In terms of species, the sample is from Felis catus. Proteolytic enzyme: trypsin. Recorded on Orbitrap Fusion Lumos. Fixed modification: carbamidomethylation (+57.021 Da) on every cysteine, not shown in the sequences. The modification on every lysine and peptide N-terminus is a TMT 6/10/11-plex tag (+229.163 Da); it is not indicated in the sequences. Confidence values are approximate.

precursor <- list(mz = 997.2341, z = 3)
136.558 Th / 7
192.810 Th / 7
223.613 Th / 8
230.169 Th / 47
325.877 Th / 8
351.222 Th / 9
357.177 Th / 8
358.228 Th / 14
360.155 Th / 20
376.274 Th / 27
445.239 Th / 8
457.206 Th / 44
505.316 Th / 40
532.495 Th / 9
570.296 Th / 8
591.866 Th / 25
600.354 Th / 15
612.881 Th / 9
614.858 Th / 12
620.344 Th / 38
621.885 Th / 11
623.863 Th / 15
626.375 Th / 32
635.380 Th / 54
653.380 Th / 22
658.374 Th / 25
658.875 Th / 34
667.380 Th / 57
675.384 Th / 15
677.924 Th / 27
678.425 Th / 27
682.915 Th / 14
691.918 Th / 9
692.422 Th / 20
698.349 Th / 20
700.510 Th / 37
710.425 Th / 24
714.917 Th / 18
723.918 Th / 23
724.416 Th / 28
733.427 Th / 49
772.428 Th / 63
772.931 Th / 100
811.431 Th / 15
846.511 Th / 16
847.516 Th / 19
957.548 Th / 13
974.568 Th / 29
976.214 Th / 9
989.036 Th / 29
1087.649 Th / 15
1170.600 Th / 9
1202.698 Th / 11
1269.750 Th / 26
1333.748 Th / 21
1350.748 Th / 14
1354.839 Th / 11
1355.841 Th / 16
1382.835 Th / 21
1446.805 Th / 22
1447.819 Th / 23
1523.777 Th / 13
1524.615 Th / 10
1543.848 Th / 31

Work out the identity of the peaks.
376.274 → y1
505.316 → y2
620.344 → y3
733.427 → y4
846.511 → y5
974.568 → y6
1087.649 → y7
675.384 → y9++
1446.805 → y10
1543.848 → y11
772.428 → y11++
700.510 → b2
623.863 → b8++
1333.748 → b9
667.380 → b9++
723.918 → b10++
957.548 → y6-NH3
614.858 → b8-H2O++
1269.750 → b9-CH4SO
658.374 → b9-H2O++
1382.835 → b10-CH4SO
714.917 → b10-H2O++
357.177 → int(DIQ)
360.155 → int(PFD)
457.206 → int(PPFD)
698.349 → int(PPFDIQ)
230.169 → cleaved tag
658.875 → b9-H2O++ 13C
724.416 → b10++ 13C
772.931 → y11++ 13C
1447.819 → y10 13C

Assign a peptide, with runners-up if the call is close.
1) IKPGSM[Oxidation]GTSIPPFDIQIIDEK	99%

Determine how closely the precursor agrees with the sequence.
The calculated m/z equals 997.2344; accordingly, the error equals -0.3 ppm.